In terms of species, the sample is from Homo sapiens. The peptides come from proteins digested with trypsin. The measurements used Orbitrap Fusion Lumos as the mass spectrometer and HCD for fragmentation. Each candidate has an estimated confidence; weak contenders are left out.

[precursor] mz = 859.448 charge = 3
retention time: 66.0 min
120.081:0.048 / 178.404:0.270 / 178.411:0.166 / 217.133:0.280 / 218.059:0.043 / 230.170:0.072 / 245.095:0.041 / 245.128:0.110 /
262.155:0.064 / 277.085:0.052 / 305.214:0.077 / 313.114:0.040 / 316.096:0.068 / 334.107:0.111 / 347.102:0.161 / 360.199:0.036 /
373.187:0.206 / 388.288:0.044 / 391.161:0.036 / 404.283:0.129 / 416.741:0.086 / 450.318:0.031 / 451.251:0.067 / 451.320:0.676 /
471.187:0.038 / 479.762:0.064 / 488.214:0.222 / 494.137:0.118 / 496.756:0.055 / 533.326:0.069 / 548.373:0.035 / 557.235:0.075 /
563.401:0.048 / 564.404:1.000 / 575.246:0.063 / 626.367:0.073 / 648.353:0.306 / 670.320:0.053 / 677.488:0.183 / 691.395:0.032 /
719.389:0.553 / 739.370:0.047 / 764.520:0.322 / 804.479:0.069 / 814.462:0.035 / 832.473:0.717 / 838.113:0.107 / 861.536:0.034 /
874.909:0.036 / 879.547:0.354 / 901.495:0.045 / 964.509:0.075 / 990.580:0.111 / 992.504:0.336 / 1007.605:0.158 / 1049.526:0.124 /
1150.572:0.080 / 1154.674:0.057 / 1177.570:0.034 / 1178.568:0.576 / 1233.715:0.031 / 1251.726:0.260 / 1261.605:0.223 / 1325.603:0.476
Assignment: (tmtpro)-VEDALC(cam)GEM(ox)PFQDSILK(tmtpro) (firm, 99%)
Modified residues: a TMTpro tag on the N-terminus, carbamidomethylation on C6, oxidation on M9 and a TMTpro tag on K17
Bond coverage: 16 of 16
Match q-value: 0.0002
Protein match: Thrombospondin type-1 domain-containing protein 7B (THSD7B, Q9C0I4)
Residues: 1344-1360
Residues the ladder does not order: none
Peaks accounted for: F immonium = 120.08, PF-CO internal = 217.13, C(cam)G internal = 218.06, M(ox)P internal = 245.10, PF internal = 245.13, EM(ox) internal = 277.09, tag ion = 305.21, GEM(ox)-H2O internal = 316.10, GEM(ox) internal = 334.11, C(cam)GE internal = 347.10, PFQ internal = 373.19, FQD internal = 391.16, b1 = 404.28, y1 = 451.32, PFQD internal = 488.21, C(cam)GEM(ox) internal = 494.14, b2 = 533.33, y2 = 564.40, PFQDS internal = 575.25, y8 2+ = 626.37, b3 = 648.35, y3 = 677.49, a4 = 691.40, b4 = 719.39, y4 = 764.52, a5 = 804.48, b5-H2O = 814.46, b5 = 832.47, parent-CH4SO 3+ = 838.11, y5-H2O = 861.54, y5 = 879.55, a6 = 964.51, y6-NH3 = 990.58, b6 = 992.50, y6 = 1007.61, b7 = 1049.53, a8 = 1150.57, y7 = 1154.67, b8 = 1178.57, y8-H2O = 1233.72, y8 = 1251.73, b9-CH4SO = 1261.61, b9 = 1325.60